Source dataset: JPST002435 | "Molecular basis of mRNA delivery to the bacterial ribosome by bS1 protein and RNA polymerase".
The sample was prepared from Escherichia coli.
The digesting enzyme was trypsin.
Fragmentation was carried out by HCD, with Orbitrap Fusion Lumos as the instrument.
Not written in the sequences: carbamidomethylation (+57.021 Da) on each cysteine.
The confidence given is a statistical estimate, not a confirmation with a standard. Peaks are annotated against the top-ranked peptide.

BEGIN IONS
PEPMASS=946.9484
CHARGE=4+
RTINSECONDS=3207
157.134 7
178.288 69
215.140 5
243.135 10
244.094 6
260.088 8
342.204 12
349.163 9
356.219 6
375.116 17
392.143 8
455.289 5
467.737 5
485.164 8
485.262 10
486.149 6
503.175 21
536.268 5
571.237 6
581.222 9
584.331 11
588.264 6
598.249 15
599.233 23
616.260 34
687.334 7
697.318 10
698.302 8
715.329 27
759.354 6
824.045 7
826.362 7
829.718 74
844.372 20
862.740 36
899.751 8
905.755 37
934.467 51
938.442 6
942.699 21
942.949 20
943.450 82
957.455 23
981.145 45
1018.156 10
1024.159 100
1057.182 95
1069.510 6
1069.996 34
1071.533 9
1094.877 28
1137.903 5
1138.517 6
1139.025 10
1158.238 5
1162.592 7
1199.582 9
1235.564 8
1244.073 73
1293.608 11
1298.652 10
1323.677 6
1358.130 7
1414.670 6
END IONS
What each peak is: 215.140 [EI-CO internal], 243.135 [EI internal], 244.094 [DQ internal], 260.088 [b3], 342.204 [LVE internal], 349.163 [PNH internal], 356.219 [EII internal], 375.116 [b4], 455.289 [LVEI internal], 467.737 [y8(2+)], 485.164 [b5-H2O], 485.262 [EIIE internal], 486.149 [b5-NH3], 503.175 [b5], 536.268 [y9(2+)], 588.264 [a6], 598.249 [b6-H2O], 599.233 [b6-NH3], 616.260 [b6], 687.334 [a7], 697.318 [b7-H2O], 698.302 [b7-NH3], 715.329 [b7], 759.354 [y18(3+)], 826.362 [b8-H2O], 829.718 [y20(3+)], 844.372 [b8], 862.740 [y21(3+)], 905.755 [y22(3+)], 934.467 [y8], 942.699 [p-NH3(4+)], 942.949 [p-NH3(4+) M+1], 943.450 [y23(3+)], 957.455 [b9], 981.145 [y24(3+)], 1024.159 [y25(3+)], 1057.182 [y26(3+)], 1069.996 [y17(2+)], 1071.533 [y9], 1094.877 [y27(3+)], 1138.517 [y18(2+)], 1139.025 [y18(2+) M+1], 1199.582 [b11], 1235.564 [y20-NH3(2+)], 1244.073 [y20(2+)], 1293.608 [y21(2+)], 1298.652 [b12], 1358.130 [y22(2+)], 1414.670 [y23(2+)]
Potential peptides:
  SGDDQLVEIIEVPNHPW[Dioxidation]FVACQFHPEFTSTPR (prob. 0.35)
  something else (prob. 0.65)
Measured neutral mass: 3783.764 Da